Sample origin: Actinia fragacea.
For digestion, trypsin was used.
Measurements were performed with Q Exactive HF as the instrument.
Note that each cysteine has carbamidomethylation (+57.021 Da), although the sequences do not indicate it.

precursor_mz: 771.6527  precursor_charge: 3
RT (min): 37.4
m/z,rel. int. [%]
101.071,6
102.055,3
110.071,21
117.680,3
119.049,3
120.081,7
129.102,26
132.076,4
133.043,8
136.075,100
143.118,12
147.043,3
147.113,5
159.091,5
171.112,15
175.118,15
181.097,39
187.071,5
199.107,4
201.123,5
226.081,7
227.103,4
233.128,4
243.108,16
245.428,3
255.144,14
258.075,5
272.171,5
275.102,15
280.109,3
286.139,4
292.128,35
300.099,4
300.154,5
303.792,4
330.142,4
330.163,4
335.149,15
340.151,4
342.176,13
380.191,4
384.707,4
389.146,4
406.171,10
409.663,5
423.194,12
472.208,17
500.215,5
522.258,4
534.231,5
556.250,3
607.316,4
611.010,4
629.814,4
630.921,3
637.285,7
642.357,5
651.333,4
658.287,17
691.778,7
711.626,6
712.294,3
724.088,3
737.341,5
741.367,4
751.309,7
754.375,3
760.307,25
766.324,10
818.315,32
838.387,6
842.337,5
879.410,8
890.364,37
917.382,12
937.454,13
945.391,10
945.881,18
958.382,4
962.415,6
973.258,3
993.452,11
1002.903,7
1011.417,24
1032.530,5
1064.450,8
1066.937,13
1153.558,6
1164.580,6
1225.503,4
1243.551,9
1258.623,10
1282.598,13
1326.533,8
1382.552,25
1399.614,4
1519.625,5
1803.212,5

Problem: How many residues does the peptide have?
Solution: Number of residues: 17.

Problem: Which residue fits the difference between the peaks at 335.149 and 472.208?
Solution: Gap: 137.059 | Match: histidine (H) | Residue mass: 137.059

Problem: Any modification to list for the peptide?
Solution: No modification to report.

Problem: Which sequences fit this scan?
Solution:
- YQNQPYHGTCFVCWHCR, probability 99%

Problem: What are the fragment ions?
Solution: y1 at 175.118, y2 at 335.149, y3 at 472.208, y4 at 658.287, y5 at 818.315, y5^2 at 409.663, y6 at 917.382, y7 at 1064.450, y10 at 1382.552, y10^2 at 691.778, y11 at 1519.625, y11^2 at 760.307, y13^2 at 890.364, y15^2 at 1011.417, b2 at 292.128, b3 at 406.171, b4 at 534.231, y11-H2O^2 at 751.309, y14-H2O^2 at 945.391, y14-NH3^2 at 945.881, y15-NH3^2 at 1002.903, y16-NH3^2 at 1066.937, b2-NH3 at 275.102, b3-NH3 at 389.146, internal QN at 243.108, internal PYHGT at 556.250, imm(Q) at 101.071, imm(H) at 110.071, imm(F) at 120.081, imm(C(cam)) at 133.043, imm(Y) at 136.075, imm(W) at 159.091

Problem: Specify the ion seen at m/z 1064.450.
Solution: At m/z 1064.450 the ion is y7, which denotes the last 7 residues (FVCWHCR), charge 1+.

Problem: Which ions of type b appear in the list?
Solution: b2, b3 and b4.

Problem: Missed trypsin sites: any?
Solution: No missed sites.

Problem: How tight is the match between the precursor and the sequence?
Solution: Computed m/z 771.6560, giving -4.3 ppm error.